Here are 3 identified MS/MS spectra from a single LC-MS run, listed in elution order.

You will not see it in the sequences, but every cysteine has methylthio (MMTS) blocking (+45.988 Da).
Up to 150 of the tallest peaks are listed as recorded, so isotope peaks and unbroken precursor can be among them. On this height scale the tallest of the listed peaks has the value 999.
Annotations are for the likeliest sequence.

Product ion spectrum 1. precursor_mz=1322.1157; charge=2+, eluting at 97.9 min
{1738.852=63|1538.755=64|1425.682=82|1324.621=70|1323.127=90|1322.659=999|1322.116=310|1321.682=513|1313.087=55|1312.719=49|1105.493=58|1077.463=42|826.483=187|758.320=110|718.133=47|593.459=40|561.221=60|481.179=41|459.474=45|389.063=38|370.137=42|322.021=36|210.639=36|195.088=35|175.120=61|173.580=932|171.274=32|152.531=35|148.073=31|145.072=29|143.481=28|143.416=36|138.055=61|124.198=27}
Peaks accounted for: 175.120 [y1+], 195.088 [b2+], 758.320 [b7+], 826.483 [y8+], 1105.493 [b10+], 1313.087 [p-H2O++], 1322.116 [p++], 1324.621 [y12+], 1425.682 [y13+], 1538.755 [y14+], 1738.852 [y16+]
Best candidate: HGGEDYVFSLLTGYCEPPTGVSLR
ID confidence: probable, 90%
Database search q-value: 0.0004
Protein: Cytochrome c1, heme protein, mitochondrial (Cyc1, Q9D0M3)
Position in protein: 205-228

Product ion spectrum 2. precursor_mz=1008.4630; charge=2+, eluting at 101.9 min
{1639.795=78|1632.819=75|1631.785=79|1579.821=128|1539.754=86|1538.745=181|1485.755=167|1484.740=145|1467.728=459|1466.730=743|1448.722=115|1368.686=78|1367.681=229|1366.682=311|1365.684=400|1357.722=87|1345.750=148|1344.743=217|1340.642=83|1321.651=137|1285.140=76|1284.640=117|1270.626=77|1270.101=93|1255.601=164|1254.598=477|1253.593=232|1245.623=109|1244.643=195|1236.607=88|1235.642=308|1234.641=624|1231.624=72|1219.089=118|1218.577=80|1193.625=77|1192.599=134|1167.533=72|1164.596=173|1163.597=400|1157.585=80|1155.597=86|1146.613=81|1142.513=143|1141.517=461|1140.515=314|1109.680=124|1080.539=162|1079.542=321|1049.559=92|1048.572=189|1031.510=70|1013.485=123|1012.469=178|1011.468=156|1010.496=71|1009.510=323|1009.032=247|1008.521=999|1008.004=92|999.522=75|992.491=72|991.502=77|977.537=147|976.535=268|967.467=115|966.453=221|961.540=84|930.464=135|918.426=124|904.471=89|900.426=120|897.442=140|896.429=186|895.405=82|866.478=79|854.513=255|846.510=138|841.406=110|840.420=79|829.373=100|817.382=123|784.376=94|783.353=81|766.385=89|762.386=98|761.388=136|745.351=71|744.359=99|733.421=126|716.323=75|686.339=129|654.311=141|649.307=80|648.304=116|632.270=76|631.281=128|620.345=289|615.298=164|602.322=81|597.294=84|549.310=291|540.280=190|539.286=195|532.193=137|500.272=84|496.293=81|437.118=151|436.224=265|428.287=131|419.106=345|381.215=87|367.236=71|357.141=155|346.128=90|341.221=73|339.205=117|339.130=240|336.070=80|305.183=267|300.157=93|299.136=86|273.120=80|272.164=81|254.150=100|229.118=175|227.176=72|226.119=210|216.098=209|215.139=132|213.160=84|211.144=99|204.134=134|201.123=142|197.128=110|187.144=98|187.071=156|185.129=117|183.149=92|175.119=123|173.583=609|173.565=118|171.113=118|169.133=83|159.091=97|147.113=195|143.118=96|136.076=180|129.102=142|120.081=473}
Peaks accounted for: 129.102 [y1-H2O+], 147.113 [y1+], 187.071 [b2+], 204.134 [y2+], 305.183 [y3+], 336.070 [b3+], 419.106 [b4-H2O+], 436.224 [y4+], 437.118 [b4+], 532.193 [b5-H2O+], 549.310 [y5+], 620.345 [y6+], 733.421 [y7+], 846.510 [y8+], 961.540 [y9+], 1048.572 [y10+], 1163.597 [y11+], 1164.596 [y11+ isotope], 1234.641 [y12+], 1235.642 [y12+ isotope], 1365.684 [y13+], 1448.722 [y14-H2O+], 1466.730 [y14+], 1467.728 [y14+ isotope], 1579.821 [y15+]
Best candidate: ADCTITMADSDLLALMTGK
ID confidence: confident, 99%
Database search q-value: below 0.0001
Protein: Sterol carrier protein 2 (Scp2, P32020)
Position in protein: 493-511
Further peaks fit a co-eluting peptide: LDFTGNLIEDIEDGTFSK (2+, m/z 1007.49): 229.118 [b2+], 381.215 [y3+], 539.286 [y5+], 648.304 [b6+], 654.311 [y6+], 761.388 [b7+], 783.353 [y7+], 1011.468 [y9+], 1140.515 [y10+], 1231.624 [b11+], 1253.593 [y11+], 1366.682 [y12+]

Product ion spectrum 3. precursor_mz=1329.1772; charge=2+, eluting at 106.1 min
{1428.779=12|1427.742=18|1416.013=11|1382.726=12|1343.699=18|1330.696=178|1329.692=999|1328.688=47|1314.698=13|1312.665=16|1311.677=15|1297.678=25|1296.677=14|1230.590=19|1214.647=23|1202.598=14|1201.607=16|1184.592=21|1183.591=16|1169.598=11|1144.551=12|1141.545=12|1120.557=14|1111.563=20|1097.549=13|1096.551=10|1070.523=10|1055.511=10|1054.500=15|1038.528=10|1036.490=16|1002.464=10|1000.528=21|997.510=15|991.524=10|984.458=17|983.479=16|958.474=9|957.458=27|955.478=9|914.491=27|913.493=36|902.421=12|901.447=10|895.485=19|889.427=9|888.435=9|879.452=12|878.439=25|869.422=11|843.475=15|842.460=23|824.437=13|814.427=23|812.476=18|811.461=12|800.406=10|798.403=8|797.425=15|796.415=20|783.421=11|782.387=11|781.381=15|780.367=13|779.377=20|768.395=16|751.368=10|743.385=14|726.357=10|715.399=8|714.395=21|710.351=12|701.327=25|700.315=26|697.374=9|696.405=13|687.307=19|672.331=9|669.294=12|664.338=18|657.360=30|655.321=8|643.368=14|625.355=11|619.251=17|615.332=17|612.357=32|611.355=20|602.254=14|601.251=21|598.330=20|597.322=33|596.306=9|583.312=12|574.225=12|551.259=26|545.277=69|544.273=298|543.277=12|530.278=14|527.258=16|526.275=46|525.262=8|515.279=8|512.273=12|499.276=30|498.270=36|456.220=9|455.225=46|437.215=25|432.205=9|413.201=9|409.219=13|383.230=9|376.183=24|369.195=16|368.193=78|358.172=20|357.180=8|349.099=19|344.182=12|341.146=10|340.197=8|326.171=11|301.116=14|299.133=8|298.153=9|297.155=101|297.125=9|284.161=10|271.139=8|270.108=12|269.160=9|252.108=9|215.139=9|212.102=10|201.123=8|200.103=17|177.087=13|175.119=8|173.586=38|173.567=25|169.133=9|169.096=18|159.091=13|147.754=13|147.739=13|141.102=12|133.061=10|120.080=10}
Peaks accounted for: 159.091 [Imm-W], 169.096 [b2-H2O+], 177.087 [y2+], 271.139 [internal AQA], 297.155 [internal PAQ], 301.116 [internal GQD], 326.171 [internal DLP], 344.182 [internal ITE], 357.180 [internal QDL], 358.172 [y4-H2O+], 368.193 [internal PAQA], 369.195 [internal PAQA isotope], 376.183 [y4+], 383.230 [b4-H2O+], 455.225 [internal PAQAS], 512.273 [b5-H2O+], 530.278 [b5+], 544.273 [y6+], 545.277 [y6+ isotope], 625.355 [b6-H2O+], 643.368 [b6+], 657.360 [y7+], 696.405 [b7-H2O+], 714.395 [b7+], 715.399 [b7+ isotope], 824.437 [b8-H2O+], 842.460 [b8+], 895.485 [b9-H2O+], 913.493 [b9+], 914.491 [b9+ isotope], 957.458 [y10+], 1000.528 [b10+], 1096.551 [b11-H2O+], 1097.549 [b11-NH3+], 1183.591 [b12-H2O+], 1184.592 [b12-NH3+], 1201.607 [b12+], 1230.590 [y12+], 1296.677 [b13-H2O+], 1297.678 [b13-NH3+], 1314.698 [b13+]
Best candidate: VSITELAQASNSLISWGQDLPAQASA
ID confidence: confident, 99%
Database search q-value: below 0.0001
Protein: DDRGK domain-containing protein 1 (Ddrgk1, Q80WW9)
Position in protein: 290-315

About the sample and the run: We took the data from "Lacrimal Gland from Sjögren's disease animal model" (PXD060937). Species: Mus musculus. Sample details: material: lacrimal gland; strain: NOR/LtJ (NOD-derived); health: Sjögren's disease model (dry eye); time: 38 weeks of age; extract: urea lysate, S-Trap tryptic digest. Proteolysis: trypsin. The fragmentation method was HCD, and the measurements were made on Orbitrap Fusion ETD.